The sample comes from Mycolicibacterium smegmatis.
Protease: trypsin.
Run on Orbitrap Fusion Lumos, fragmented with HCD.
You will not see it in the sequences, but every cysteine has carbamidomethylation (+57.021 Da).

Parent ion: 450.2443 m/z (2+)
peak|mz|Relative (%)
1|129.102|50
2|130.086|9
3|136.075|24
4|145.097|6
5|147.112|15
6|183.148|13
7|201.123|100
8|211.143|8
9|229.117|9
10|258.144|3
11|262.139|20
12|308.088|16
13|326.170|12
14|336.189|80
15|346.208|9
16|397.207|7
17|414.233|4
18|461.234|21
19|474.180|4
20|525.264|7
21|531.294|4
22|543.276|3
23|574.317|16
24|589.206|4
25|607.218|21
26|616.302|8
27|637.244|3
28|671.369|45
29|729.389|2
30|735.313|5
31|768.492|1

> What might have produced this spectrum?
DIPLDAQK
Probability correct: 99%
Next best: none

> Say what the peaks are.
129.102 -> y1-H2O, 130.086 -> y1-NH3, 147.112 -> y1, 183.148 -> internal IP-CO, 201.123 -> a2, 211.143 -> internal IP, 229.117 -> b2, 258.144 -> y2-NH3, 326.170 -> b3, 336.189 -> y6++, 346.208 -> y3, 397.207 -> internal PLDA, 461.234 -> y4, 525.264 -> internal PLDAQ, 574.317 -> y5, 671.369 -> y6

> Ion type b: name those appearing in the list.
b2 and b3.

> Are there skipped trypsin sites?
Zero missed sites.

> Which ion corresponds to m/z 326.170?
Peak at m/z 326.170, assigned b3: the first 3 residues (DIP), charge 1+.

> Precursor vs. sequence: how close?
The deviation from the calculated m/z of 450.2453 is -2.2 ppm.